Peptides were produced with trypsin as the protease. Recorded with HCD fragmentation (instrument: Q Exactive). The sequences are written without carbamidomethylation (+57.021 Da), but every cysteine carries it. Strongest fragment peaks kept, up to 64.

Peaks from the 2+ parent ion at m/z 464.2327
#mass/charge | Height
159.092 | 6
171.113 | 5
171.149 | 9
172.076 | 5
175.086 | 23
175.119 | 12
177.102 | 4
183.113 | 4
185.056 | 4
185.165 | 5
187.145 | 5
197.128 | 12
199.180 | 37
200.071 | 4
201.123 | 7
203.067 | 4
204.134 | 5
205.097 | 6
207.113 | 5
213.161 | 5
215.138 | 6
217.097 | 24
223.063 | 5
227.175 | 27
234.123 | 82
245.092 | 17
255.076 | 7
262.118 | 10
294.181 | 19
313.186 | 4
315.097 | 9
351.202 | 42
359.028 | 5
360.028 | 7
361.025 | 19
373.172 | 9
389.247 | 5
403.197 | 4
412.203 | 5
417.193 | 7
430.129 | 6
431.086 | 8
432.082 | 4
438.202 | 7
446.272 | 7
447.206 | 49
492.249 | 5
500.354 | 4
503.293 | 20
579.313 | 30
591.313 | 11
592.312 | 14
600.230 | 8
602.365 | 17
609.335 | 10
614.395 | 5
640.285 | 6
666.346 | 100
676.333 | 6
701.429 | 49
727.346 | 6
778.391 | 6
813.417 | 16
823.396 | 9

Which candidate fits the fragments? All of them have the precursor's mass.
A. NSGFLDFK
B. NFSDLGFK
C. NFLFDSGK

It is B, NFSDLGFK. Count of matched b and y ions: 2 for A, 6 for B and 4 for C.

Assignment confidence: very high, 99%
Peak labels: 234.123 a2 | 245.092 b2-17 | 262.118 b2 | 294.181 y2 | 351.202 y3 | 373.172 int. SDLG | 579.313 y5 | 666.346 y6 | 813.417 y7